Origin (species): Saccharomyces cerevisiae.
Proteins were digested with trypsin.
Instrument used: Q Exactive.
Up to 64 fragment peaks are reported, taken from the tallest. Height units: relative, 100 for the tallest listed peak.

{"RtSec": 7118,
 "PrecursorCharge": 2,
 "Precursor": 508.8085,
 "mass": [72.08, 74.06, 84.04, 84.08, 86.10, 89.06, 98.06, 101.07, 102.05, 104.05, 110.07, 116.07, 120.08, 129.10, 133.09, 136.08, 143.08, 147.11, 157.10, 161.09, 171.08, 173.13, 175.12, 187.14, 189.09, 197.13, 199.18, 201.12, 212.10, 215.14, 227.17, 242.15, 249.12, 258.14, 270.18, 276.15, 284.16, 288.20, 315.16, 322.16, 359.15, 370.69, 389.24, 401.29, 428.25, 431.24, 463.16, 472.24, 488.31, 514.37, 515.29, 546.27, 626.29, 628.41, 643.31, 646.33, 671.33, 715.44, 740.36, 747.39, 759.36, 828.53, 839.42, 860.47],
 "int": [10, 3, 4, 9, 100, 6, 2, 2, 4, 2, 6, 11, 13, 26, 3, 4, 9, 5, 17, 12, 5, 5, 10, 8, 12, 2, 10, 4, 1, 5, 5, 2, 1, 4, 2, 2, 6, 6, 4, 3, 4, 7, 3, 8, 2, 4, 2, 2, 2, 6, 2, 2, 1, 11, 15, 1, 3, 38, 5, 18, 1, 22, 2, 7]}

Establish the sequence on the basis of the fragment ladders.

From precursor m/z 508.8085 and charge 2+, the neutral mass comes to 1015.602 Da.

y series, C-terminal end first, starting from the mass of water plus a proton (19.018):
y1 175.12: +156.10 = R
y2 288.20: +113.08 = L/I
y3 401.29: +113.09 = L/I
y4 514.37: +113.08 = L/I
y5 628.41: +114.04 = N
y6 715.44: +87.03 = S
y7 828.53: +113.09 = L/I
Last y -> MH+ (whole peptide): 188.08 = tentatively G + M, or S + T, order unknown

These steps get as far as [188.08]LSNLLLR, leaving the gaps open. L stands for leucine or isoleucine, which have the same mass.

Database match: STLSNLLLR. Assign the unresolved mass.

188.08: ST, 188.080 by calculation
Total: 1015.603 Da calculated, 1015.602 Da from the precursor.

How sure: near certain
Explained peaks:
ion	m/z
T immonium	74.06
L/I immonium	86.10
a2	161.09
b2-H2O	171.08
LS-CO internal	173.13
y1	175.12
TL-CO internal	187.14
b2	189.09
TL-H2O internal	197.13
LL-CO internal	199.18
LS internal	201.12
TL internal	215.14
LL internal	227.17
b3-H2O	284.16
y2	288.20
LSN internal	315.16
y3	401.29
y4	514.37
y5	628.41
y6	715.44
y7	828.53